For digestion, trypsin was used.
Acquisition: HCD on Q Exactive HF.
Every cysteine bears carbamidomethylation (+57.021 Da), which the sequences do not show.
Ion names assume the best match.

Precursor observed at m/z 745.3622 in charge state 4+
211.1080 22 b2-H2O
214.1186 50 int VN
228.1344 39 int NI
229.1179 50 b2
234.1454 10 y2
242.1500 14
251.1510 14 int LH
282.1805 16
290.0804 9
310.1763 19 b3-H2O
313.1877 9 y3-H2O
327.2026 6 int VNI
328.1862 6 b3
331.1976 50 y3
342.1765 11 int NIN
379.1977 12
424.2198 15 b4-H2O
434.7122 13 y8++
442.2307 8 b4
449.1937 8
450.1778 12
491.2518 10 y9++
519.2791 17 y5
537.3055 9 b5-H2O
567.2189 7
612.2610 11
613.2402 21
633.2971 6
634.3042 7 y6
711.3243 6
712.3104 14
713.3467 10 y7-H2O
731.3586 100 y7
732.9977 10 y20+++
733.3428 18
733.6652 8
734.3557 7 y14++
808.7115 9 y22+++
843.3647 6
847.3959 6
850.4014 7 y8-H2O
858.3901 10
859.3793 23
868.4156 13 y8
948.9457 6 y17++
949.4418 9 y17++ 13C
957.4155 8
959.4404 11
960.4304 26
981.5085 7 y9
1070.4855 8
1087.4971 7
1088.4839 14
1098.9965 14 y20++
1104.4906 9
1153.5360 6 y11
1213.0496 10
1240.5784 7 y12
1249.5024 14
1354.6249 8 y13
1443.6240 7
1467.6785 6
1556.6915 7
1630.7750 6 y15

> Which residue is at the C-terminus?
Lysine (K).

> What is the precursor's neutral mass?
2977.420 Da, i.e. (m/z − 1.00728) × 4.

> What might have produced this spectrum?
EVVNINIANDHEYLNSGDLHPDSTPSK 0.99

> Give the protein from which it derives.
Phosphatidylinositol transfer protein N-terminal domain-containing protein (CELE_Y54F10AR.1, Q965T2, Caenorhabditis elegans), residues 143 to 169.

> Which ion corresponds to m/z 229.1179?
The annotation at m/z 229.1179 is b2, which stands for the first 2 residues (EV), charge 1+.

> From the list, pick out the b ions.
b2, b3 and b4.

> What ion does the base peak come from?
It is y7 at m/z 731.3586: the last 7 residues (PDSTPSK), charge 1+.